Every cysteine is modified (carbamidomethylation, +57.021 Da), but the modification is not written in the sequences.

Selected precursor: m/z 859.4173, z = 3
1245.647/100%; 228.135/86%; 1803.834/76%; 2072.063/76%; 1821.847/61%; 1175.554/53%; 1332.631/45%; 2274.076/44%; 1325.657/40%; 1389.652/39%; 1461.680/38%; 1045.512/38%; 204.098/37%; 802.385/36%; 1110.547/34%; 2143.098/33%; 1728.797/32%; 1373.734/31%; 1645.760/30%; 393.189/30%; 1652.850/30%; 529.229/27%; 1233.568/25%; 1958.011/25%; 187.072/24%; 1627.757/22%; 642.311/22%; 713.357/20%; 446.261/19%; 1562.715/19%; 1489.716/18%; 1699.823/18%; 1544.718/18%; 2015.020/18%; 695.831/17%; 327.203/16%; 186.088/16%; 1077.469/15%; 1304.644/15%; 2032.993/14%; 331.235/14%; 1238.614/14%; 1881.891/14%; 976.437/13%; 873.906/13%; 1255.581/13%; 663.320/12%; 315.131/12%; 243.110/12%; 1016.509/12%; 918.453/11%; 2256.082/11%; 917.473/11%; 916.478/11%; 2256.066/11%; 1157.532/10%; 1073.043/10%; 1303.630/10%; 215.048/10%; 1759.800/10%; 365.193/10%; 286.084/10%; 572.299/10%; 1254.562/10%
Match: TPGHPEYGHTVGVETTTGPLGQGVAN
P(correct): 90%
Modifications: none
Chemical formula: C111H170N32O39
Precursor mass error: -0.1 ppm
Explained intensity: 42%
Bond coverage: 11 of 25
Protein's organism: Streptomyces rimosus
Order not fixed by the main ion series: T1-H4, P5-H9, V11-G12, T16-G18, P19-L20, G21-G23, A25-N26
What each peak is: 228.135 [a3] | 1803.834 [b18-H2O] | 1821.847 [b18] | 1332.631 [b13] | 2274.076 [b23] | 1325.657 [y14-H2O] | 1461.680 [b14] | 204.098 [y2] | 1645.760 [b16-H2O] | 393.189 [b4] | 1233.568 [b12] | 187.072 [y2-NH3] | 1562.715 [b15] | 1544.718 [b15-H2O] | 186.088 [y2-H2O] | 1077.469 [b10] | 1304.644 [a13] | 976.437 [b9] | 873.906 [b17-H2O 2+] | 243.110 [internal GQG] | 1016.509 [b20 2+] | 2256.066 [b23-H2O] | 365.193 [a4]

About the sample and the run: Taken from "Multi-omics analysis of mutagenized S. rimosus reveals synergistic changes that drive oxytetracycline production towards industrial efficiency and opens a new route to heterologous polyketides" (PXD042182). Species sampled: Streptomyces rimosus subsp. rimosus. Sample details: material: cells. The digestion used trypsin. The measurements were made on Q Exactive HF. Where isotope peaks gave a fragment's charge, it was converted to its singly charged m/z.